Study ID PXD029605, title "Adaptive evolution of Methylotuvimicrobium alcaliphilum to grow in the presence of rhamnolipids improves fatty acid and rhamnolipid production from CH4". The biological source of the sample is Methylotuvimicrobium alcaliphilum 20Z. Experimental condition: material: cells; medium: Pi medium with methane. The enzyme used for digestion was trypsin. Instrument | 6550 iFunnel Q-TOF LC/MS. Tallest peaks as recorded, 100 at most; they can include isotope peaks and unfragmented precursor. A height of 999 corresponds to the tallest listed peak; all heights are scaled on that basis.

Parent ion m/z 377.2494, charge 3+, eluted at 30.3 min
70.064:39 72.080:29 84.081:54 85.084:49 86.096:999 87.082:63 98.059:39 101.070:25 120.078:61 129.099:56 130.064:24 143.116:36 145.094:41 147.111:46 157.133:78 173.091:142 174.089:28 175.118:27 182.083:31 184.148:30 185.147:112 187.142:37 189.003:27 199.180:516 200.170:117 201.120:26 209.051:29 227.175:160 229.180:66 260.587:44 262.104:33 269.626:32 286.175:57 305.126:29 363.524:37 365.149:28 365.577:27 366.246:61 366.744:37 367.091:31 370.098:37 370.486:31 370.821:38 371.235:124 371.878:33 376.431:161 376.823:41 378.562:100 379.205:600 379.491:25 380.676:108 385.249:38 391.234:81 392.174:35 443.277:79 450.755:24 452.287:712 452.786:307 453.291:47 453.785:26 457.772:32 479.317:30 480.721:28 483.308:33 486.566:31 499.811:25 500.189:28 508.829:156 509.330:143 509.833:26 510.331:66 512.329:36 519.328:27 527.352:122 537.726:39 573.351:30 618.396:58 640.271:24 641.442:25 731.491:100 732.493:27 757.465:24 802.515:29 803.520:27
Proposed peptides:
- LITAIVKPFK (high)
PTMs: none
Chemical formula: C56H96N12O12
Calculated mass: 1128.7271 Da
Error: -0.6 ppm
Bond coverage: 8 of 9
Source protein: Nitrogen regulatory protein P-II 2 (glnK, G4T2R9)
Position in protein: 3-12
Protein's organism: Methylotuvimicrobium alcaliphilum
Precursor neutral mass: 1128.726 Da
Order not fixed by the main ion series: P8-F9
Assigned peaks:
147.111  y1+ +K
391.234  y3+ +PF
519.328  y4+ +K
618.396  y5+ +V
366.246  y6++ +I
802.515  y7+ +A
452.287  y8++ +T
508.829  y9++ +I
227.175  b2+ +LI
443.277  y8-H2O++
483.308  b9-H2O++
199.180  a2+
173.091  int(TA)
286.175  int(ITA)
70.064  imm P
72.080  imm V
84.081  imm K-NH3
86.096  imm L/I
120.078  imm F
366.744  y6++ M+1
452.786  y8++ M+1
453.291  y8++ M+2
509.330  y9++ M+1
509.833  y9++ M+2
803.520  y7+ M+1